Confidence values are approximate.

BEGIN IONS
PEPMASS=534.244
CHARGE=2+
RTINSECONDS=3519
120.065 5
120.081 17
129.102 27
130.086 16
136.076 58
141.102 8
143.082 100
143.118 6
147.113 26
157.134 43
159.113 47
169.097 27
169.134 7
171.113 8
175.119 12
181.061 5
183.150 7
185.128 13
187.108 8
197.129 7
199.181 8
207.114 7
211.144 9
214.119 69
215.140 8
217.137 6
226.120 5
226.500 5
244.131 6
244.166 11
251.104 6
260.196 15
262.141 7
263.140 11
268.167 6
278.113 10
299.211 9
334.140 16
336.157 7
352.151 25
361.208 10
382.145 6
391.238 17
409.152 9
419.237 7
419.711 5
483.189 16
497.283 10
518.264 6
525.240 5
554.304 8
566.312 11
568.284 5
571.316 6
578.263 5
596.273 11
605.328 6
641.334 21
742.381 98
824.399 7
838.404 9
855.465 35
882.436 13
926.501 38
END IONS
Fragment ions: 263.140 -> y2; 419.237 -> y3; 566.312 -> y4; 824.399 -> y6; 525.240 -> parent-H2O++; 120.081 -> imm F
Putative IDs:
1) QDEEFRPF, probability 50%
Neutral mass: 1066.473 Da

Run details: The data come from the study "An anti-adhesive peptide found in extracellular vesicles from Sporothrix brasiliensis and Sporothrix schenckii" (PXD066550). Species of origin: Sporothrix sp. Peptides were generated by digestion with trypsin. The peptide ions were fragmented by HCD; the mass spectrometer was Orbitrap Exploris 480.